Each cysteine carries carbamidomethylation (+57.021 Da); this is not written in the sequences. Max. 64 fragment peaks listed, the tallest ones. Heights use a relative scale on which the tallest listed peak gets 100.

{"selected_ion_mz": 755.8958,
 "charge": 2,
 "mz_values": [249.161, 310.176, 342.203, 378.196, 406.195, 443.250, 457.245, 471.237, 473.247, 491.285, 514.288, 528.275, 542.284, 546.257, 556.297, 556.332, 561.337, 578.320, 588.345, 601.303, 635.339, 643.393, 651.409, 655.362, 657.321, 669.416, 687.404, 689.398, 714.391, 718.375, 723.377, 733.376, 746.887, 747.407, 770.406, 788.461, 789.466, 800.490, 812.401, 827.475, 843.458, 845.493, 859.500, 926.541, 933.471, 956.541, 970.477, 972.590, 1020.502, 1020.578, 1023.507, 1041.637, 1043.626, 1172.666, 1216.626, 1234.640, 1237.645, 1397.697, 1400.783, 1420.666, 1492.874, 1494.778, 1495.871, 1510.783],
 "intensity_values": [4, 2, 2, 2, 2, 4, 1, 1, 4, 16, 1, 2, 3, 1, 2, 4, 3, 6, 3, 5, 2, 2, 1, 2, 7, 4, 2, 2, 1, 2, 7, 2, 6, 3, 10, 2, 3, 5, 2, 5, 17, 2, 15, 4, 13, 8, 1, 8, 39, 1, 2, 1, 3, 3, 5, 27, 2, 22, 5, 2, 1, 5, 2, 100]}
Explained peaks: 249.161 is a2; 310.176 is y2; 406.195 is internal YLE; 457.245 is y3; 491.285 is b3; 528.275 is y4; 578.320 is b4; 601.303 is b9^2; 657.321 is y5; 723.377 is b5-H2O; 746.887 is precursor-H2O^2; 770.406 is y6; 933.471 is y7; 1020.502 is y8; 1216.626 is y9-H2O; 1234.640 is y9; 1397.697 is y10; 1510.783 is precursor
Proposed sequence: LYK[+86.0368]SYLEAFYK
Posterior probability: 90%
Calculated monoisotopic mass: 1509.7755 Da
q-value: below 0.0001
Order not shown by the fragments: Y10-K11

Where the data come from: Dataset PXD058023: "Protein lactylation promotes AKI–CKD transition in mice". Derived from Mus musculus. The sample: material: kidney. Cleaved with trypsin. Acquisition was done on timsTOF Pro. Peaks come from MaxQuant's processed lists, in which most multiply charged fragments are given as 1+.